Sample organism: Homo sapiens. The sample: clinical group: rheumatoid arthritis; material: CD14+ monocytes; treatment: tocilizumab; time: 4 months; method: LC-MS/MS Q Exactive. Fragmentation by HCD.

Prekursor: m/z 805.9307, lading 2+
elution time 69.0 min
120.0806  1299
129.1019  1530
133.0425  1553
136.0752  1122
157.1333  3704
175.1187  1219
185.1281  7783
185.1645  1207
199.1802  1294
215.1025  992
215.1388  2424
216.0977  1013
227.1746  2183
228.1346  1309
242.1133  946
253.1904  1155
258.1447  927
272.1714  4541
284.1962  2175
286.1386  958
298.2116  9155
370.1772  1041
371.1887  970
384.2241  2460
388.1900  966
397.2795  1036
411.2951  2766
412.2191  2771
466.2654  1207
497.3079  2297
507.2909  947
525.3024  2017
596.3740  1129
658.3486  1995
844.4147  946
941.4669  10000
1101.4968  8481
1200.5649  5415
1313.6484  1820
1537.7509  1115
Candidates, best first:
- ALLLVC[+57.0215]PGEGLSEPR (prob. 99%)
Elemental formula: C70H119N19O22S
Theoretical neutral mass: 1609.8498 Da
Error: -1.8 ppm
Cleavages seen: 9 of 14
Protein match: Lymphocyte antigen 6 complex locus protein G6f (LY6G6F, Q5SQ64)
Residues: 179-193
Species: Homo sapiens
Stretches of unproven order: A1-L2, G8-E9, G10-E13
What each peak is:
133.0425 → Imm-C(cam)
157.1333 → a2
175.1187 → y1
185.1281 → b2
199.1802 → internal LL-CO
227.1746 → internal LL
258.1447 → internal GLS
272.1714 → y2
298.2116 → b3
411.2951 → b4
658.3486 → y6
844.4147 → y8
941.4669 → y9
1101.4968 → y10
1200.5649 → y11
1313.6484 → y12